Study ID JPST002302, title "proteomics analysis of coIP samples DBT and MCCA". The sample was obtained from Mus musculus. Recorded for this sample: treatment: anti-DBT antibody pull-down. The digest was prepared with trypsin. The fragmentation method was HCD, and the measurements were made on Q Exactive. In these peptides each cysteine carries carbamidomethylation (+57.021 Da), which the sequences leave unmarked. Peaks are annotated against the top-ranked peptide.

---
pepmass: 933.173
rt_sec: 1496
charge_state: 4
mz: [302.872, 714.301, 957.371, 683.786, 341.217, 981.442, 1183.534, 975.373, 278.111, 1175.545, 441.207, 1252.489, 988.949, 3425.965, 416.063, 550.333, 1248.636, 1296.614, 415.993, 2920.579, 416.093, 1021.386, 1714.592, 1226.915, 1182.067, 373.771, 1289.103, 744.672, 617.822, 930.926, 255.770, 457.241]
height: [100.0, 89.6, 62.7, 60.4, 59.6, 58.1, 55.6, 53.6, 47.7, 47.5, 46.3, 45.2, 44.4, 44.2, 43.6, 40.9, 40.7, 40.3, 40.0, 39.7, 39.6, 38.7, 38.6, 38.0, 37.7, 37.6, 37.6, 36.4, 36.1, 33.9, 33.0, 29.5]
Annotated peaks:
714.30 b7
957.37 b9-H2O
981.44 y7
975.37 b9
441.21 b4
1252.49 b11
988.95 y16 2+
1296.61 y22 2+
Putative IDs:
1. TPQNSADCTYNLSSTLTLTSTQYNSH[Oxidation]KEYTCK	doubtful, 35%
2. another sequence or form	leaning, 65%
Measured neutral mass: 3728.663 Da